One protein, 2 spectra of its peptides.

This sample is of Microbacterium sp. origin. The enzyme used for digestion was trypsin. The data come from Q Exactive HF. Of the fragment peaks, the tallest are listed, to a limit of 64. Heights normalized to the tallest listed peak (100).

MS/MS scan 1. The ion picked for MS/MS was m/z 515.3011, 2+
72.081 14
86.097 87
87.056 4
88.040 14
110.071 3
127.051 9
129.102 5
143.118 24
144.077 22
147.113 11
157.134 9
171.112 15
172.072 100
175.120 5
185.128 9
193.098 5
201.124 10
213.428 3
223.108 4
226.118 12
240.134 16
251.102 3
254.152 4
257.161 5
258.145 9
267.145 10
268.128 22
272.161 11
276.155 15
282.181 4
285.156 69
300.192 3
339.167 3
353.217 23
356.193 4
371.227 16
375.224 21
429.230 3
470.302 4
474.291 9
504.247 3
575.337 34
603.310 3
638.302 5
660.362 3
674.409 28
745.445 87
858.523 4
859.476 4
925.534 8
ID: NGIAVTVVEK
ID confidence: 99%
Marked peaks:
72.081 immonium V
86.097 immonium L/I
87.056 a1
129.102 y1-H2O
143.118 internal GI-CO
144.077 a2
147.113 y1
157.134 internal IA-CO
171.112 internal GI
172.072 b2
185.128 internal IA
201.124 internal VT
254.152 internal AVT-H2O
257.161 a3
258.145 y2-H2O
267.145 b3-H2O
268.128 b3-NH3
272.161 internal AVT
276.155 y2
282.181 internal VTV-H2O
285.156 b3
300.192 internal VTV
339.167 b4-NH3
356.193 b4
371.227 internal AVTV
375.224 y3
474.291 y4
575.337 y5
674.409 y6
745.445 y7
858.523 y8

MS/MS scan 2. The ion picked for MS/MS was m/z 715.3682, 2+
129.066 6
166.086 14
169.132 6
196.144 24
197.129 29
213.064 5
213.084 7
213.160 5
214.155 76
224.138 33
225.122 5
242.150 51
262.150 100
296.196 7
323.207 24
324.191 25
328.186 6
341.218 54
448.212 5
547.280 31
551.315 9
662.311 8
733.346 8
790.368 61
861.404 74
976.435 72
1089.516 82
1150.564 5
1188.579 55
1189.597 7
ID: QLVLDAGADVADSR
ID confidence: 99%
Marked peaks:
129.066 internal AG
213.160 internal LV
214.155 a2
224.138 b2-H2O
225.122 b2-NH3
242.150 b2
262.150 y2
323.207 b3-H2O
324.191 b3-NH3
328.186 internal VLD
341.218 b3
448.212 y4
547.280 y5
551.315 b5-H2O
662.311 y6
733.346 y7
790.368 y8
861.404 y9
976.435 y10
1089.516 y11
1150.564 b12-H2O
1188.579 y12

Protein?
Carbamoyl phosphate synthase large chain (carB, A0AAJ5VEA5, Microbacterium maritypicum).

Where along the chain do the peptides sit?
QLVLDAGADVADSR (134-147), NGIAVTVVEK (998-1007).

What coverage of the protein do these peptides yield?
Of the 1095 residues in the protein, the peptides cover 24, or 2%.